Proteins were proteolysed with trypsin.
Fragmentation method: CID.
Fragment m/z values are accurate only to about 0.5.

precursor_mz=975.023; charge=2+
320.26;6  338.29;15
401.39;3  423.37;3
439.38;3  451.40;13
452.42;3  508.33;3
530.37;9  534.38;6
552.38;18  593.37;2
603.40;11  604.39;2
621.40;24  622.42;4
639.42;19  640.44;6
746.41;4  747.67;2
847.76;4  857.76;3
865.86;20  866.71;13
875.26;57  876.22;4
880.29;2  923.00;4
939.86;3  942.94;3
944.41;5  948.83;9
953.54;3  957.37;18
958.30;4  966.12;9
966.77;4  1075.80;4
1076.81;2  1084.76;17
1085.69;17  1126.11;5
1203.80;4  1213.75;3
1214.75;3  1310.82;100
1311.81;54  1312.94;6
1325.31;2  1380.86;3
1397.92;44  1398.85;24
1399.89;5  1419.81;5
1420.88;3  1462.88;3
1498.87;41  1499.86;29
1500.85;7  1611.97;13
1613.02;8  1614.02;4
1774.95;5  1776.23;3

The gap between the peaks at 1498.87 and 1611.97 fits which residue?
Peak-to-peak difference 113.10; matches leucine or isoleucine (L/I), residue mass 113.08.

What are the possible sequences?
SLHLTSPEPIQTDELLR, probability 99%

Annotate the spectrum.
ion	m/z
y3	401.39
y4	530.37
y6	746.41
y9	1084.76
y10	1213.75
y11	1310.82
y12	1397.92
y13	1498.87
y14	1611.97
y15 2+	875.26
b3	338.29
b4	451.40
b5	552.38
b6	639.42
b10	1075.80
b11	1203.80
b13	1419.81
b16	1774.95
y12-NH3	1380.86
b3-H2O	320.26
b5-H2O	534.38
b6-H2O	621.40
a4	423.37
parent-H2O 2+	966.12
b4 isotope	452.42
b6 isotope	640.44
b10 isotope	1076.81
y10 isotope	1214.75
y11 isotope	1311.81
y12 isotope	1398.85
b13 isotope	1420.88
y13 isotope	1499.86
y14 isotope	1613.02

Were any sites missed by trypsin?
None present.

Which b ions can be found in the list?
b3, b4, b5, b6, b10, b11, b13 and b16.

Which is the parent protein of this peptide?
Isochorismate synthase DhbC (dhbC, P45744), residues 151 to 167.

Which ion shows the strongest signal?
The ion y11 gives the peak at m/z 1310.82; it corresponds to the last 11 residues (PEPIQTDELLR), charge 1+.